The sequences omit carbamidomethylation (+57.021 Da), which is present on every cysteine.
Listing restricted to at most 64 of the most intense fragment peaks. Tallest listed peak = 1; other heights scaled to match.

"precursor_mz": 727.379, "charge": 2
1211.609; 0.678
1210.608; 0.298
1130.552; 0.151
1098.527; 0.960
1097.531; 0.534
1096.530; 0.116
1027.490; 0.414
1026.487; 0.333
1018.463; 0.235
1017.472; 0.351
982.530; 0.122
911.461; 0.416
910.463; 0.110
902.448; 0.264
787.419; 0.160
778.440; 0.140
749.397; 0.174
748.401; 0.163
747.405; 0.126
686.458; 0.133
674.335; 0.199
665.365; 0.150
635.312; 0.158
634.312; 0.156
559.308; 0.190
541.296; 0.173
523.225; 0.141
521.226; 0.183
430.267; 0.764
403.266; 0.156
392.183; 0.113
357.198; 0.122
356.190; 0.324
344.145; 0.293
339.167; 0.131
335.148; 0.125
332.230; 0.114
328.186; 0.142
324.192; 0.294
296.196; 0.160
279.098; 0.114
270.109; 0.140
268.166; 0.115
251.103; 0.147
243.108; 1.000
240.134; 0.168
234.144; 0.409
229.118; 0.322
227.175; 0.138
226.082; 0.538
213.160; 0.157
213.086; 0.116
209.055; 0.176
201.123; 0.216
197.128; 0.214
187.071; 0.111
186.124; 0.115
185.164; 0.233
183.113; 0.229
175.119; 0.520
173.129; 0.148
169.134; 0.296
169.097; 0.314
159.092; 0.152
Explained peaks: y4 430.267, y11-H2O 1211.609, y2 234.144, y9 1017.472, b3 324.192, int LDD 344.145, y8 902.448, a2 197.128, y6 674.335, y5 559.308, y5-H2O 541.296, y7 787.419, a3 296.196, y10 1130.552, int VLD 328.186
Leading candidate: (pyro)-QLVLDDLDEPVSK
ID confidence: probable
Modifications: cyclisation to pyroglutamate on the N-terminus | Theoretical neutral mass: 1452.7348 Da | Cleavages seen: 8 of 12 | Protein match: Amidase (Rmet_1873, Q1LM74) | Position in protein: 251-263 | Precursor neutral mass: 1452.743 Da | Residues whose order the peaks leave open: Q1-V3, P10-V11, S12-K13

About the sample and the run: The sample originates from Cupriavidus metallidurans CH34. Cleaved with trypsin. Fragment spectra were generated by HCD and measured on Orbitrap Exploris 480.